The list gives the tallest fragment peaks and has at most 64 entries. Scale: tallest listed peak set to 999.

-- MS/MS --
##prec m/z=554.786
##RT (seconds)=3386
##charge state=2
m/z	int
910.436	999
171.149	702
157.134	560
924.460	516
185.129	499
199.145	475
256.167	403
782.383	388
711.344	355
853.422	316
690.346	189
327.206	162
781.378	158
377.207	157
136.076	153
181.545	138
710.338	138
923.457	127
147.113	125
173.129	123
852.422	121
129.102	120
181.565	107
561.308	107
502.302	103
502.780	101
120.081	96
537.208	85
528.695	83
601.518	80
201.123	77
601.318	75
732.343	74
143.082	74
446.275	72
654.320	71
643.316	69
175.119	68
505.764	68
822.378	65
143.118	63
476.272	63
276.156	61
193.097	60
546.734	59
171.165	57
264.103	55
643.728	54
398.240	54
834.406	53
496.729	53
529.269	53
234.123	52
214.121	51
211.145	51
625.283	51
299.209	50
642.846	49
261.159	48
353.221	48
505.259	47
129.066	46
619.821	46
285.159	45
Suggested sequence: VVGYEDGTIR
Certainty: very high, 98%
Modifications: none
Molecular formula: C48H77N13O17
Theoretical neutral mass: 1107.5560 Da
Protein: Angio-associated migratory cell protein (Aamp, J3QN89)
Neutral mass: 1107.557 Da
Peptide ends: one end was not made by the enzyme
Order taken from the database: G7-I9
Labelled peaks:
ion	m/z
y8	910.436
a2	171.149
b2	199.145
b3	256.167
y7	853.422
y6	690.346
imm(Y)	136.076
y5	561.308
y4	446.275
y1	175.119
y9-NH3++	496.729
y9++	505.259

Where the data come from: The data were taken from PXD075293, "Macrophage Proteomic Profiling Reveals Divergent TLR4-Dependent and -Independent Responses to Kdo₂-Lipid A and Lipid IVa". The sample derives from Mus musculus. Recorded for this sample: strain: immortalized bone-marrow-derived macrophages (iBMDM); material: cells; genotype: wild type; treatment: Pam3CSK4 priming then transfected Kdo2-lipid A (double stimulation); time: 6 h priming then 24 h transfection. The proteins were cleaved with trypsin. Instrument: LTQ Orbitrap Elite; fragmentation: HCD.